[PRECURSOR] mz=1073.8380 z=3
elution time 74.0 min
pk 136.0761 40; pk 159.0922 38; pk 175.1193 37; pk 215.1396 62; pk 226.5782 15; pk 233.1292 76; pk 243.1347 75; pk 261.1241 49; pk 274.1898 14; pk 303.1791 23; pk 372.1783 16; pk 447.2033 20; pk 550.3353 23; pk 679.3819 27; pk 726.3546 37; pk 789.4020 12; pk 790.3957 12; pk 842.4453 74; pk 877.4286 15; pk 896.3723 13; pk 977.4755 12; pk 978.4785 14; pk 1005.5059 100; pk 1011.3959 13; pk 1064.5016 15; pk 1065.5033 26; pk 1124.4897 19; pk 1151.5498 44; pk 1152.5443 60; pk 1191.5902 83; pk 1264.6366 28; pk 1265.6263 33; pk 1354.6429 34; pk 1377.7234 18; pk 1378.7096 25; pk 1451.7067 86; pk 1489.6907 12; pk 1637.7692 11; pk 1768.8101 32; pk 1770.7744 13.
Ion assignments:
ion	m/z
y1	175.1193
y2	274.1898
y4	550.3353
y5	679.3819
y6	842.4453
y7	1005.5059
y8	1191.5902
y9	1354.6429
y10	1451.7067
y10++	726.3546
y12	1637.7692
b2	243.1347
b3	372.1783
b11	1152.5443
b17	1768.8101
a2	215.1396
internal PY-CO	233.1292
internal PY	261.1241
internal PYW	447.2033
imm Y	136.0761
imm W	159.0922
Top candidate: LEESSVLDAHASDIDGEPYWYYEYLVR, probability 99%
Explained intensity: 73% | Backbone bonds with an ion: 13 of 26 | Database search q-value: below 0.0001
Likely co-fragmented peptide: TSYGFDVLLSSTSGPAFNAGR, 2+, precursor 1074.02. Ions: y3 303.1791, y8 789.4020, y12 1151.5498, y13 1264.6366, y14 1377.7234

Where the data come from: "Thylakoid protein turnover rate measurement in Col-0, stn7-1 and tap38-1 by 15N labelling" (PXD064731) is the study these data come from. Sample organism: Arabidopsis thaliana. Sample conditions: strain: Col-0; genotype: wild type; treatment: 15N metabolic labelling. Protease used: trypsin. The measurements used Orbitrap Exploris 240 as the mass spectrometer and HCD for fragmentation.